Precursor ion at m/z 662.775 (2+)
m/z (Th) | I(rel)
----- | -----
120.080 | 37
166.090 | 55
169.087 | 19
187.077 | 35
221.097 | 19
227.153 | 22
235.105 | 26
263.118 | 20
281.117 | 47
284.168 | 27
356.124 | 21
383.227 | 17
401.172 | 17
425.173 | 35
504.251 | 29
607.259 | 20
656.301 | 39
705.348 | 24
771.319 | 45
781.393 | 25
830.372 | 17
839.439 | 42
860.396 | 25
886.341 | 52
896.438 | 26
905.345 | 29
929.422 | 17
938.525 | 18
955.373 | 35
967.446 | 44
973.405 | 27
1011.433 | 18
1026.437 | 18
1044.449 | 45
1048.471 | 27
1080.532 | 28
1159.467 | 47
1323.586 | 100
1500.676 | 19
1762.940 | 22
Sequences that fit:
- SPGNNSVDDSADF - 95%
Mods: none | Formula: C53H77N15O25 | Matched intensity: 36% | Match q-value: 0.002 | Protein's organism: Homo sapiens | Precursor neutral mass: 1323.535 Da | Order not shown by the fragments: S1-V7
Annotation: Imm-F 120.080; y1 166.090; y2 281.117; b7 656.301; b8 771.319; b9 886.341; b10-H2O 955.373; b10 973.405; b11-H2O 1026.437; b11 1044.449; b12 1159.467

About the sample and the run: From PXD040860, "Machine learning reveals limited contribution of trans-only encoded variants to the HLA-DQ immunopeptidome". The sample was sourced from Homo sapiens. Sample details: run type: fraction series; strain: IHW09063; material: HLA-homozygous B lymphoblastoid cells; medium: RPMI with 15% fetal bovine serum and sodium pyruvate; extract: HLA-DQ-bound peptides (SPVL3 antibody affinity eluate); fraction: RP-HPLC fraction 18. The analysis was done without digesting the sample with a protease. Note that the instrument was TripleTOF 5600.